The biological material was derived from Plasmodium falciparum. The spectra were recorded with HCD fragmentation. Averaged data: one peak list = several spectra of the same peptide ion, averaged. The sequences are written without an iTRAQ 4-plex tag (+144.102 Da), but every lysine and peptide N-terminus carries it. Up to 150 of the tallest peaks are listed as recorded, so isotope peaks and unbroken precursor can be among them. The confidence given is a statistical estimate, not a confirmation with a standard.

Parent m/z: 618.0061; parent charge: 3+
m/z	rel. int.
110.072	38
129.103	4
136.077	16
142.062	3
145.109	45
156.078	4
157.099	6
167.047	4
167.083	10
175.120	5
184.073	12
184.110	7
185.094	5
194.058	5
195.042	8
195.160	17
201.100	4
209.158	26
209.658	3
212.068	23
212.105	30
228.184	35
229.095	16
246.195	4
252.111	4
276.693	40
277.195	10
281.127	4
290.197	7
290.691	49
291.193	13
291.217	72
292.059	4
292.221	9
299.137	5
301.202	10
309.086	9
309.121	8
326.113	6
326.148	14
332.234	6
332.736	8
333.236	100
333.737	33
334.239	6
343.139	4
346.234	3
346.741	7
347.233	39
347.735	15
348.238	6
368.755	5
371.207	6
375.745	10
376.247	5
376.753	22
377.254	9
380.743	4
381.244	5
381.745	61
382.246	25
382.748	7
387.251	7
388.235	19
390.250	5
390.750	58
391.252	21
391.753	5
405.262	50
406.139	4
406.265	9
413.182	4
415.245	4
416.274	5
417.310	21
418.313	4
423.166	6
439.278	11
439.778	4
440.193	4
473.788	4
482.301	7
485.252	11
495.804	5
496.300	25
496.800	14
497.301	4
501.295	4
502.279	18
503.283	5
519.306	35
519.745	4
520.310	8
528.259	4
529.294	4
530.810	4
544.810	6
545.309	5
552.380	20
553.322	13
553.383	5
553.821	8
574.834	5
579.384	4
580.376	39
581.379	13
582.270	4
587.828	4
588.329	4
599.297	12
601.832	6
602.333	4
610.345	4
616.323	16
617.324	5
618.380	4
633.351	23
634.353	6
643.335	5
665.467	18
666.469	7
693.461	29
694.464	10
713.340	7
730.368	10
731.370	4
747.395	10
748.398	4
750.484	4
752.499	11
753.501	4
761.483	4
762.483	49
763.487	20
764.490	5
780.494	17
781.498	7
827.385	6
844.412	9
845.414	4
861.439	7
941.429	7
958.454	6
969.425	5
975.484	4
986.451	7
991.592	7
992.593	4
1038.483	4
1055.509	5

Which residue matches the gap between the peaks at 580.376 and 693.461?
A gap of 113.085 fits leucine or isoleucine (L/I), residue mass 113.084.

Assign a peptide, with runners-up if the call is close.
KYISPNNNNNNK
Est. probability: 99%
Alternatives: none in contention

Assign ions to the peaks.
136.077 (Imm-Y); 145.109 (intact tag); 157.099 (SP-CO internal); 167.083 (SP-H2O internal); 184.110 (PN-CO internal); 185.094 (SP internal); 201.100 (NN-CO internal); 209.158 (b1++); 209.658 (b1++ 13C); 212.105 (PN internal); 229.095 (NN internal); 281.127 (SPN-H2O internal); 290.691 (b2++); 291.193 (b2++ 13C); 291.217 (y1); 292.221 (y1 13C); 299.137 (SPN internal); 326.148 (PNN internal); 343.139 (NNN internal); 347.233 (b3++); 347.735 (b3++ 13C); 348.238 (b3++ 13C2); 381.745 (b4-H2O++); 382.246 (b4-H2O++ 13C); 382.748 (b4-H2O++ 13C2); 387.251 (y2-H2O); 388.235 (y2-NH3); 390.750 (b4++); 391.252 (b4++ 13C); 391.753 (b4++ 13C2); 405.262 (y2); 406.265 (y2 13C); 413.182 (SPNN internal); 417.310 (b1); 418.313 (b1 13C); 439.278 (b5++); 439.778 (b5++ 13C); 440.193 (PNNN internal); 496.300 (b6++); 496.800 (b6++ 13C); 497.301 (b6++ 13C2); 501.295 (y3-H2O); 502.279 (y3-NH3); 503.283 (y3-NH3 13C); 519.306 (y3); 520.310 (y3 13C); 528.259 (y8-NH3++); 544.810 (b7-NH3++); 545.309 (b7-NH3++ 13C); 552.380 (a2); 553.322 (b7++); 553.383 (a2 13C); 553.821 (b7++ 13C); 580.376 (b2); 581.379 (b2 13C); 601.832 (b8-NH3++); 602.333 (b8-NH3++ 13C); 610.345 (b8++); 616.323 (y4-NH3); 617.324 (y4-NH3 13C); 633.351 (y4); 634.353 (y4 13C); 665.467 (a3); 666.469 (a3 13C); 693.461 (b3); 694.464 (b3 13C); 730.368 (y5-NH3); 731.370 (y5-NH3 13C); 747.395 (y5); 748.398 (y5 13C); 752.499 (a4); 753.501 (a4 13C); 762.483 (b4-H2O); 763.487 (b4-H2O 13C); 764.490 (b4-H2O 13C2); 780.494 (b4); 781.498 (b4 13C); 844.412 (y6-NH3); 845.414 (y6-NH3 13C); 861.439 (y6); 958.454 (y7-NH3); 975.484 (y7); 991.592 (b6); 992.593 (b6 13C); 1055.509 (y8-NH3)

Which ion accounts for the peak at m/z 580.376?
What appears at m/z 580.376 is b2, namely the first 2 residues (KY), charge 1+.